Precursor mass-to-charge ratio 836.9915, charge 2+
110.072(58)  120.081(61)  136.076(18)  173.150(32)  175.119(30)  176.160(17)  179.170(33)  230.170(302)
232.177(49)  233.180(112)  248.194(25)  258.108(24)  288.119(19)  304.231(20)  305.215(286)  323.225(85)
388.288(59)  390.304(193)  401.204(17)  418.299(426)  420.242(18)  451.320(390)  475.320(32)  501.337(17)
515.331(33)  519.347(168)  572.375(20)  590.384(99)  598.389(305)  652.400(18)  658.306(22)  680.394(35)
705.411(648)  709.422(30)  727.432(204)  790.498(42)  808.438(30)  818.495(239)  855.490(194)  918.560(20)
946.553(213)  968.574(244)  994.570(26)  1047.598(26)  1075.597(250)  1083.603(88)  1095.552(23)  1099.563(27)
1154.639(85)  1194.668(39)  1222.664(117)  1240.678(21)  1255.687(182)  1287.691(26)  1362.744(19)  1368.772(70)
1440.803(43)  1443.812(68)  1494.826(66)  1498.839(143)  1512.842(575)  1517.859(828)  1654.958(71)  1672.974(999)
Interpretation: [TMTpro]-LTADIQEFK[TMTpro] (prob. 99%)
PTMs: a TMTpro tag on the N-terminus and a TMTpro tag on K9
Mass error: -0.5 ppm
Matched intensity: 65%
Cleavages seen: 8 of 8
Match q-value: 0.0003
Ions assigned:
110.072(58) [n/a]  120.081(61) [imm F]  136.076(18) [n/a]  173.150(32) [n/a]  175.119(30) [n/a]  176.160(17) [n/a]  179.170(33) [n/a]  230.170(302) [n/a]
232.177(49) [n/a]  233.180(112) [n/a]  248.194(25) [n/a]  258.108(24) [QE internal]  288.119(19) [TAD internal]  304.231(20) [n/a]  305.215(286) [intact tag]  323.225(85) [n/a]
388.288(59) [n/a]  390.304(193) [a1]  401.204(17) [TADI internal]  418.299(426) [b1]  420.242(18) [n/a]  451.320(390) [y1]  475.320(32) [n/a]  501.337(17) [b2-H2O]
515.331(33) [n/a]  519.347(168) [b2]  572.375(20) [b3-H2O]  590.384(99) [b3]  598.389(305) [y2]  652.400(18) [n/a]  658.306(22) [n/a]  680.394(35) [n/a]
705.411(648) [b4]  709.422(30) [y3-H2O]  727.432(204) [y3]  790.498(42) [a5]  808.438(30) [n/a]  818.495(239) [b5]  855.490(194) [y4]  918.560(20) [a6]
946.553(213) [b6]  968.574(244) [y5]  994.570(26) [n/a]  1047.598(26) [a7]  1075.597(250) [b7]  1083.603(88) [y6]  1095.552(23) [n/a]  1099.563(27) [n/a]
1154.639(85) [y7]  1194.668(39) [a8]  1222.664(117) [b8]  1240.678(21) [n/a]  1255.687(182) [y8]  1287.691(26) [n/a]  1362.744(19) [n/a]  1368.772(70) [n/a]
1440.803(43) [n/a]  1443.812(68) [n/a]  1494.826(66) [n/a]  1498.839(143) [n/a]  1512.842(575) [n/a]  1517.859(828) [n/a]  1654.958(71) [n/a]  1672.974(999) [precursor]

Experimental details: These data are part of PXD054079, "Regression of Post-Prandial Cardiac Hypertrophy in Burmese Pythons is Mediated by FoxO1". Species: Python bivittatus. Conditions of this sample: material: heart ventricle tissue; mixed: pooled feeding timepoints (TMT multiplex). Proteins were digested with trypsin. The measurements were made on Q Exactive HF-X. Fragment m/z values are singly charged equivalents where a charge could be assigned, and as recorded otherwise.